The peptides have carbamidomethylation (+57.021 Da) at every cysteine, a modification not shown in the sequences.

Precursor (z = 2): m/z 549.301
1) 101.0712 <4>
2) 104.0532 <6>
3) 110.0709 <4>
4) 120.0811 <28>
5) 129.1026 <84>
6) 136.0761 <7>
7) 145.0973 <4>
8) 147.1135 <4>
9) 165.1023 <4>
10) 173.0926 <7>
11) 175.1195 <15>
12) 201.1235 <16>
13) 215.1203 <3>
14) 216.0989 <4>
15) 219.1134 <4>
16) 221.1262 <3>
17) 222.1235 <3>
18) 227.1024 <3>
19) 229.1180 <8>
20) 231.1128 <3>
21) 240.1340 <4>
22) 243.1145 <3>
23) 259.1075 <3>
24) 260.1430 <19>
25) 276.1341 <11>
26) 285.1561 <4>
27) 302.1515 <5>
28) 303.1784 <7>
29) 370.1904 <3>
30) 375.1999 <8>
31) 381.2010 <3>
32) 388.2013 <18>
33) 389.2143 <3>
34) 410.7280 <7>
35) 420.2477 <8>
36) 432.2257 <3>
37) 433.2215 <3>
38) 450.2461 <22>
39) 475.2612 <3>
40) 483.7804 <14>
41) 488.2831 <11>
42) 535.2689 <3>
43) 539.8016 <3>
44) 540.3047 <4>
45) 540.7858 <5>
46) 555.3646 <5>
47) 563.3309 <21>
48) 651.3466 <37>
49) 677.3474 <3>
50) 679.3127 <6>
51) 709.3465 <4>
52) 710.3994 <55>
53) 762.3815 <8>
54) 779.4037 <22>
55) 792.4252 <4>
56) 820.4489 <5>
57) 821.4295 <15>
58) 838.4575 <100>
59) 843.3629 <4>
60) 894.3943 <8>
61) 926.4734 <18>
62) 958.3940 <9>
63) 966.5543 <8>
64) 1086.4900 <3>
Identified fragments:
y1	175.1195
y3	303.1784
y4	450.2461
y5	563.3309
y6	710.3994
y7	838.4575
y8	966.5543
y8^2	483.7804
b2	260.1430
b3	388.2013
b4	535.2689
y4-NH3	433.2215
y7-NH3	821.4295
b2-NH3	243.1145
b3-H2O	370.1904
b6-H2O^2	389.2143
precursor-NH3^2	540.7858
QF internal	276.1341
imm. Q	101.0712
imm. M	104.0532
imm. F	120.0811
Best hit: MKQFIFGAR
P(correct): 99%
Other possibilities: -
Mods: none
Chemical formula: C51H80N14O11S
Calculated monoisotopic mass: 1096.5852 Da
Intensity explained: 50%
Protein match: Small ribosomal subunit protein uS2 (rpsB, Q9KPV2)
Residues: 27-35
Precursor neutral mass: 1096.587 Da

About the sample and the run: Sample source (organism): Vibrio cholerae O1 biovar El Tor str. N16961. Sample details: strain: N16961; material: membrane fraction; fraction: gel band 10. The peptides result from digestion with trypsin. Measured on Orbitrap Fusion Lumos.